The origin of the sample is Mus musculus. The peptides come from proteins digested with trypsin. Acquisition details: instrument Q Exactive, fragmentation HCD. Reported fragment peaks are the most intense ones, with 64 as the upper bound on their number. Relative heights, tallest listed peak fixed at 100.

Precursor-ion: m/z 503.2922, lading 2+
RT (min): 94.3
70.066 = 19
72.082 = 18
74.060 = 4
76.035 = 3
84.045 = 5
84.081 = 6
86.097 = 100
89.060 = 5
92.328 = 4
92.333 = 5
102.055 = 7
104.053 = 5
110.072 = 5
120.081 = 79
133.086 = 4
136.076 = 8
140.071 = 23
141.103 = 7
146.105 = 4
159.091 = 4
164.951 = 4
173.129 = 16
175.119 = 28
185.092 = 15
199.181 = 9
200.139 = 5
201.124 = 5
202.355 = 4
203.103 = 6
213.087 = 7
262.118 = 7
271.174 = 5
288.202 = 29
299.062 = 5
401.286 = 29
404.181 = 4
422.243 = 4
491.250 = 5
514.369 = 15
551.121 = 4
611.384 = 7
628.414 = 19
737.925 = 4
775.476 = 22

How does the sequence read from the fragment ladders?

The precursor ion at m/z 503.2922 carries charge 2+, so its neutral mass is 1004.570 Da.

y series (read from the C-terminus; start 19.018, water plus a proton):
y1 175.119: +156.101 = R
y2 288.202: +113.083 = L/I
y3 401.286: +113.084 = L/I
y4 514.369: +113.083 = L/I
y5 628.414: +114.045 = N
y6 775.476: +147.062 = F
Step from the final y ion to the whole peptide (MH+): 230.10 = a gap consistent with E + T, or M + V

Result: [gap 230.10]FNLLLR, incomplete where a mass is shown. Any L could be I.

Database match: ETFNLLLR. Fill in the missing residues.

230.10: ET, 230.090 by calculation
Whole peptide: calculated 1004.565 Da, measured 1004.570.

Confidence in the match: secure, 99%
What each peak is: Imm-T (74.060); Imm-E-H2O (84.045); Imm-L/I (86.097); a1 (102.055); Imm-F (120.081); y1 (175.119); a2 (203.103); b2-H2O (213.087); internal FN (262.118); y2-NH3 (271.174); y2 (288.202); y3 (401.286); y4 (514.369); y5-NH3 (611.384); y5 (628.414); y6 (775.476)